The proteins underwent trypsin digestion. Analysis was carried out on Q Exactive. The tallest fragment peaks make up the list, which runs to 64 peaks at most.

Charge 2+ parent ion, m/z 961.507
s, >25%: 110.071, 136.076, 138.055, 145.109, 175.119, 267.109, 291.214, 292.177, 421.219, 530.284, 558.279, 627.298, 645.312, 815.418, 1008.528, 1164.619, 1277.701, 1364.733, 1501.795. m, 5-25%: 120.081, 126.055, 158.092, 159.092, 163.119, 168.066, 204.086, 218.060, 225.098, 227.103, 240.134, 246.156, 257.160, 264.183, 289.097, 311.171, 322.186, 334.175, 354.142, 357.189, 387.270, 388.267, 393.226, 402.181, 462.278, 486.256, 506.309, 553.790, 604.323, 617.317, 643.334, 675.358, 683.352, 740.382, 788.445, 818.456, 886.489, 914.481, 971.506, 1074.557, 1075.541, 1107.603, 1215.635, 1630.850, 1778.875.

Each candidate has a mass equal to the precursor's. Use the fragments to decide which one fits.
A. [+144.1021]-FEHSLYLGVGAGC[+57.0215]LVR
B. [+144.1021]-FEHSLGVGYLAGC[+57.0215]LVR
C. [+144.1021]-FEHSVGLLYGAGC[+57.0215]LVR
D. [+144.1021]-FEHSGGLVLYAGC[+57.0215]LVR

Choose B, [+144.1021]-FEHSLGVGYLAGC[+57.0215]LVR. b and y ions that find a matching peak: 13 for A, 20 for B, 14 for C and 14 for D.

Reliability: 0.99
Peak annotations:
110.071: imm(H)
120.081: imm(F)
136.076: imm(Y)
145.109: cleaved tag
158.092: y1-NH3
175.119: y1
218.060: int(GC[+57.0215])
225.098: int(HS)
257.160: y2-NH3
264.183: a1
267.109: int(EH)
289.097: int(AGC[+57.0215])
292.177: b1
334.175: int(GYL)
354.142: int(EHS)
387.270: y3
393.226: a2
402.181: int(LAGC[+57.0215])
421.219: b2
486.256: b8++
530.284: a3
558.279: b3
604.323: y5
617.317: a4
627.298: b4-H2O
645.312: b4
675.358: y6
740.382: b5-H2O
788.445: y7
815.418: b6
886.489: a7
914.481: b7
971.506: b8
1008.528: y9
1107.603: y10
1164.619: y11
1277.701: y12
1364.733: y13
1501.795: y14
1630.850: y15